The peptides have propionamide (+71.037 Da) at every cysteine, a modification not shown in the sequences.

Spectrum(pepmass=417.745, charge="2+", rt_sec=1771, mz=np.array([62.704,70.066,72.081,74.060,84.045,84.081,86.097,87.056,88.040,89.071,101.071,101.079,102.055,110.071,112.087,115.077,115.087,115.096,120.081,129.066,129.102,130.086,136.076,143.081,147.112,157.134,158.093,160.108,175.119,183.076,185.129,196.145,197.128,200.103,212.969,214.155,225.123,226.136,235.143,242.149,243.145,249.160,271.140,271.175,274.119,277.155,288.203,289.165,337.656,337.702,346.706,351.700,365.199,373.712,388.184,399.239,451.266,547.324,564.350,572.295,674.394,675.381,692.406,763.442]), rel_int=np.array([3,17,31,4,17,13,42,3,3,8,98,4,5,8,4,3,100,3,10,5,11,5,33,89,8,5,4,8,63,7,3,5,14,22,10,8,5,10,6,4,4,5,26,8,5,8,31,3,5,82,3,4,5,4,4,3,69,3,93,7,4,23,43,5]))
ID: AAQLYLR
Confidence: 99%
Lower-ranked matches: n/a
PTMs: none
Molecular formula: C38H63N11O10
Measured neutral mass: 833.475 Da
Assigned peaks:
| m/z | ion |
|---|---|
| 175.12 | y1 |
| 288.20 | y2 |
| 451.27 | y3 |
| 564.35 | y4 |
| 692.41 | y5 |
| 346.71 | y5++ |
| 763.44 | y6 |
| 143.08 | b2 |
| 271.14 | b3 |
| 158.09 | y1-NH3 |
| 271.18 | y2-NH3 |
| 547.32 | y4-NH3 |
| 675.38 | y5-NH3 |
| 373.71 | y6-NH3++ |
| 115.09 | a2 |
| 243.15 | a3 |
| 200.10 | int(AQ) |
| 214.16 | int(QL-CO) |
| 242.15 | int(QL) |
| 249.16 | int(LY-CO) |
| 277.16 | int(LY) |
| 84.05 | immonium Q-NH3 |
| 86.10 | immonium L/I |
| 101.07 | immonium Q |
| 112.09 | immonium R-NH3 |
| 136.08 | immonium Y |

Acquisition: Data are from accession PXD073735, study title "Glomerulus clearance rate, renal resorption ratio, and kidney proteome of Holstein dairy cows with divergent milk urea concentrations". Species: Bos taurus. Conditions of this sample: strain: German Holstein; material: kidney cortex and medulla; medium: total mixed ration, 15% crude protein. Protease used: trypsin. Run on Q Exactive HF.